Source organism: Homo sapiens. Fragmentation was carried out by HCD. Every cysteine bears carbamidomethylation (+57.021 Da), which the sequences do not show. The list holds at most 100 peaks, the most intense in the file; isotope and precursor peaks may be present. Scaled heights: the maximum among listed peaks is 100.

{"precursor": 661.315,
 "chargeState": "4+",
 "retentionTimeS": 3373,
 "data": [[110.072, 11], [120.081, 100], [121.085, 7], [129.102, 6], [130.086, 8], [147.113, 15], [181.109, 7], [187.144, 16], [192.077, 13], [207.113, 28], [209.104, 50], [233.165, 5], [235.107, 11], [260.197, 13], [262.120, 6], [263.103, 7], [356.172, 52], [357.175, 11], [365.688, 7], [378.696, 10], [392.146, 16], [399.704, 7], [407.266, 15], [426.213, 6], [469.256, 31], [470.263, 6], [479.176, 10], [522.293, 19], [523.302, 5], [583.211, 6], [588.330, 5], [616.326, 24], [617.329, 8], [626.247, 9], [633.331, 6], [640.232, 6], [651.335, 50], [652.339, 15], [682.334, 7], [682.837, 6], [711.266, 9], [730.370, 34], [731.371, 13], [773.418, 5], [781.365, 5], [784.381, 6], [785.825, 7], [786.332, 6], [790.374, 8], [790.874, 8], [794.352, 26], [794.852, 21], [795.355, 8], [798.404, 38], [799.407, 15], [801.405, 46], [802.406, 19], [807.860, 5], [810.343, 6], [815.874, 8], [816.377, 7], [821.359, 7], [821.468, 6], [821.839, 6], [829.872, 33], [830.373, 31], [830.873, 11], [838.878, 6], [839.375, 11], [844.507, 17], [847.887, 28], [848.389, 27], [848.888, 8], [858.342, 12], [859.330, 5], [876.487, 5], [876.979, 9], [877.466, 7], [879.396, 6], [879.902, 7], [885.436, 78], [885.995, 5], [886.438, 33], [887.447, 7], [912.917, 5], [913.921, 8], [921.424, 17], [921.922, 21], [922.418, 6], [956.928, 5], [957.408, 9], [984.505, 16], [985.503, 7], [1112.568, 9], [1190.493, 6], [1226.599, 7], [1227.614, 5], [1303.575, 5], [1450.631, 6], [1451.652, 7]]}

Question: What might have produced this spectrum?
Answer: AHFLFNAFDTDHNGAVSFEDFIK
Assignment confidence: very strong
Competing matches: none

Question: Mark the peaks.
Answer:
y1: 147.11
y2: 260.20
y3: 407.27
y4: 522.29
y5: 651.34
y6: 798.40
y6^2: 399.70
y7: 885.44
y8: 984.51
y10: 1112.57
y11: 1226.60
y12^2: 682.33
y14^2: 790.37
y15^2: 847.89
y16^2: 921.42
b2: 209.10
b3: 356.17
b4: 469.26
b5: 616.33
b6: 730.37
b6^2: 365.69
b7: 801.41
b14^2: 794.35
b15^2: 829.87
y1-H2O: 129.10
y1-NH3: 130.09
y5-H2O: 633.33
y15-H2O^2: 838.88
y15-NH3^2: 839.38
b7-NH3: 784.38
b15-NH3^2: 821.36
b17-H2O^2: 913.92
a2: 181.11
a5: 588.33
SF-CO internal: 207.11
SF internal: 235.11
FN internal: 262.12
FD internal: 263.10
FED internal: 392.15
FDTD internal: 479.18
immonium H: 110.07
immonium F: 120.08
immonium F M+1: 121.09
b3 M+1: 357.18
b4 M+1: 470.26
b5 M+1: 617.33
y5 M+1: 652.34
y12^2 M+1: 682.84
b6 M+1: 731.37
y14^2 M+1: 790.87
b14^2 M+1: 794.85
b14^2 M+2: 795.36
y6 M+1: 799.41
b7 M+1: 802.41
b15^2 M+1: 830.37
b15^2 M+2: 830.87
y15^2 M+1: 848.39
y15^2 M+2: 848.89
y7 M+1: 886.44
y7 M+2: 887.45
y16^2 M+1: 921.92
y16^2 M+2: 922.42
y8 M+1: 985.50

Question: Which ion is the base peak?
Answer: The signal at m/z 120.081 corresponds to immonium F, namely the immonium ion of phenylalanine.

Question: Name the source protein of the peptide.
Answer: Kv channel-interacting protein 4 (KCNIP4, Q6PIL6), residues 125 to 147.